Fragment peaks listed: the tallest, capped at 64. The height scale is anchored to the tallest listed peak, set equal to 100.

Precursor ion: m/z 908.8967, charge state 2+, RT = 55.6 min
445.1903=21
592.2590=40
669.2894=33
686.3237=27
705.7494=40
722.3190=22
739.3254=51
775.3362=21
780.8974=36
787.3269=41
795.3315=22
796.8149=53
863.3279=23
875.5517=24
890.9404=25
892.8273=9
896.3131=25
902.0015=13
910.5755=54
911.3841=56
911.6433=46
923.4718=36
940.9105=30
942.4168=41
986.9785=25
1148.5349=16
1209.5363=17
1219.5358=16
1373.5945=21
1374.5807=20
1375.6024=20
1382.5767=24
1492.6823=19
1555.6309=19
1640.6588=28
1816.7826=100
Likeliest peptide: NLGC(cam)YGDGGAIFTNDDK
ID confidence: high
Modifications: carbamidomethylation on C4; Elemental formula: C76H113N21O29S; Calculated mass: 1815.7734 Da; Precursor error: +3.0 ppm; Explained intensity: 24%; Bonds covered: 6 of 16; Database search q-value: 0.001; Precursor neutral mass: 1815.779 Da; Order taken from the database: N1-L2, G3-C4, G6-I11, T13-D15, D16-K17
Peak assignments: 592.2590 (y5) | 739.3254 (y6) | 1209.5363 (y12) | 795.3315 (y15^2) | 445.1903 (b4) | 1555.6309 (b15) | 1816.7826 (precursor)

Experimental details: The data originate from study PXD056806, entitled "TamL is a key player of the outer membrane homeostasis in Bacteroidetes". Organism: Flavobacterium johnsoniae. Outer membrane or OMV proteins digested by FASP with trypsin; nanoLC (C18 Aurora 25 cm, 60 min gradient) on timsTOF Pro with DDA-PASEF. Sample details: medium: CYE medium. Protease used: trypsin. Instrument of acquisition: timsTOF Pro.